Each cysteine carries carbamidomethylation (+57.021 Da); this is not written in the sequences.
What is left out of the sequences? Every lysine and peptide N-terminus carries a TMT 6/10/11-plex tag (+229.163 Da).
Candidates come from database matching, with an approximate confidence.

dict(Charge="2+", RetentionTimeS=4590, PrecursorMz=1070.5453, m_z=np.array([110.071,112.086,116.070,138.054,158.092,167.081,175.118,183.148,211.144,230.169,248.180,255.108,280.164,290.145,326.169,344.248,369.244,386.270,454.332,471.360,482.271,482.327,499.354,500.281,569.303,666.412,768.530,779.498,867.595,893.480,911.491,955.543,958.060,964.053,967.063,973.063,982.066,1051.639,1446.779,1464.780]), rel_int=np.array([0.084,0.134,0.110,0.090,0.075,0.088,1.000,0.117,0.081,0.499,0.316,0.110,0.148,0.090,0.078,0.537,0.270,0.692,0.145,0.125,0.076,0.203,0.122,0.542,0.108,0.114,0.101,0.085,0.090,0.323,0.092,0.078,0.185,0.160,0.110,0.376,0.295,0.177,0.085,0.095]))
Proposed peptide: RIPSIVSS[+79.9663]PLNS[+79.9663]PLDR - moderate, 80%; alternatively RIPSIVS[+79.9663]SPLNS[+79.9663]PLDR - very low, 10%
Protein match: Nuclear pore complex protein Nup153 (NUP153, P49790)
Peak assignments for the leading candidate:
mz,ion
112.086,Imm-R-NH3
158.092,y1-NH3
175.118,y1
183.148,internal IP-CO
211.144,internal IP
230.169,tag ion
290.145,y2
326.169,internal PLD
386.270,b1
471.360,a2
482.271,y4-H2O
482.327,b2-NH3
499.354,b2
500.281,y4
569.303,y5-H3PO4
666.412,b4-NH3
779.498,b5-NH3
893.480,y8-H3PO4
1051.639,b8-H3PO4

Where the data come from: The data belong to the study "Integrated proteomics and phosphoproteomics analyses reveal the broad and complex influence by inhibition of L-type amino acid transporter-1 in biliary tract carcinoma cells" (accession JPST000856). The sample is from Homo sapiens. Sample details: strain: KKU-100; material: biliary tract cancer cells; extract: IMAC phosphopeptide enrichment. The peptides result from digestion with trypsin. Instrument: Q Exactive.